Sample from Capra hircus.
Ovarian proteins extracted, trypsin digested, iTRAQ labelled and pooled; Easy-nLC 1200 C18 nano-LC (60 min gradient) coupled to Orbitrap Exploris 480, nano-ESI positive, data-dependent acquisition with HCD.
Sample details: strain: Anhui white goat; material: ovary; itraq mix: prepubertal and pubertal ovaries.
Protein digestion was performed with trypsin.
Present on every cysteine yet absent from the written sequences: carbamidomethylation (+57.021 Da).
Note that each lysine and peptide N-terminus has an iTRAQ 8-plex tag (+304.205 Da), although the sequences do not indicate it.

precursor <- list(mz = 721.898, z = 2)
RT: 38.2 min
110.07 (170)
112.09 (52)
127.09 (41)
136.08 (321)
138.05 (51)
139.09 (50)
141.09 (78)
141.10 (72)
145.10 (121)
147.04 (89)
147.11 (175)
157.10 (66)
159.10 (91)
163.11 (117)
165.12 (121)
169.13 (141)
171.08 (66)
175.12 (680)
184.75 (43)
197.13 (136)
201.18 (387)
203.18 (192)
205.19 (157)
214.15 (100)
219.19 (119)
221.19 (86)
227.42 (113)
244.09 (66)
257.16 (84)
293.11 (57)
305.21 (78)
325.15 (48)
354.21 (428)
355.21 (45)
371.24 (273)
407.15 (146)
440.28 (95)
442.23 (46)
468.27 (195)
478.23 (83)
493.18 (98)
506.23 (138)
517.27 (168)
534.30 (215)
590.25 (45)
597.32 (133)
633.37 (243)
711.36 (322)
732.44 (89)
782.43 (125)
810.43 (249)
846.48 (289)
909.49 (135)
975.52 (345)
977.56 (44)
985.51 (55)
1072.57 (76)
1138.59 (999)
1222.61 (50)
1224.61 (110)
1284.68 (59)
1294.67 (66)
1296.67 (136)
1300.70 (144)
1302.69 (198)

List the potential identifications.
YQ(+0.98)NVVYPVR
ID confidence: 0.95

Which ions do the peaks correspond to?
imm R-NH3 112.09
imm Y 136.08
internal-PV-CO 169.13
y1+ 175.12
internal-PV 197.13
internal-Q(+0.98)N 244.09
y2-NH3+ 257.16
whole tag 305.21
y3-NH3+ 354.21
y3+ 371.24
a1+ 440.28
internal-Q(+0.98)NVV 442.23
b1+ 468.27
y4-NH3+ 517.27
y4+ 534.30
b2+ 597.32
y5+ 633.37
b3+ 711.36
y6+ 732.44
a4+ 782.43
b4+ 810.43
y7+ 846.48
b5+ 909.49
y8+ 975.52
b6+ 1072.57

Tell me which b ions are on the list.
b1, b2, b3, b4, b5 and b6.